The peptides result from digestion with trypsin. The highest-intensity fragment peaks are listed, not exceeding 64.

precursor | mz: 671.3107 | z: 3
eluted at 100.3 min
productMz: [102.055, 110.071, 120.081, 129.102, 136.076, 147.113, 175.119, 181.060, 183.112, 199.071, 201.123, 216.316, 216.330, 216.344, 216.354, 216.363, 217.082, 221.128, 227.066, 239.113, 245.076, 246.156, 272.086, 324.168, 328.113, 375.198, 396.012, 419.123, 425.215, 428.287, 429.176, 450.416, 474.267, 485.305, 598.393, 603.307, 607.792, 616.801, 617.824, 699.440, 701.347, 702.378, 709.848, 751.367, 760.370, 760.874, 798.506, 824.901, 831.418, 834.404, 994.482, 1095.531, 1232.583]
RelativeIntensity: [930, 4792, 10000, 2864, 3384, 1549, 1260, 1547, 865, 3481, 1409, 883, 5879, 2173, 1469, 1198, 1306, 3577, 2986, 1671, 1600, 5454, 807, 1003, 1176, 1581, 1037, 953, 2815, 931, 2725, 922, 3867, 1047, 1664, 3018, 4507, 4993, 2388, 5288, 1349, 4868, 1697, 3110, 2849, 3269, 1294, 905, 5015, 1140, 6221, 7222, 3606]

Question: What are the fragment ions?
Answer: y1 +R (175.119), y2 +A (246.156), y3 +E (375.198), y4 +V (474.267), y5 +E (603.307), y6 +V (702.378), y7 +E (831.418), y8 +Y (994.482), y9 +T (1095.531), y10 +H (1232.583), y10^2+ (616.801), y12^2+ +SV (709.848), y13^2+ +T (760.370), b2 +ED (245.076), y10-H2O^2+ (607.792), y13-H2O^2+ (751.367), y14-H2O^2+ (824.901), b2-H2O (227.066), b3-H2O (328.113), a1 (102.055), a2 (217.082), internal HT (239.113), internal SVH (324.168), internal TSVH (425.215), imm H (110.071), imm F (120.081), imm Y (136.076), y13^2+ iso1 (760.874)

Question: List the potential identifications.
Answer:
1) EDTFTSVHTYEVEVEAR	very high, 99%

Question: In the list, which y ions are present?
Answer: y1, y2, y3, y4, y5, y6, y7, y8, y9, y10, y12 and y13.

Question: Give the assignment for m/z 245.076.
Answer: m/z 245.076 corresponds to b2, i.e. the first 2 residues (ED), charge 1+.

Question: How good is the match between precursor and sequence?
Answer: A theoretical m/z of 671.3130 puts the error at -3.4 ppm.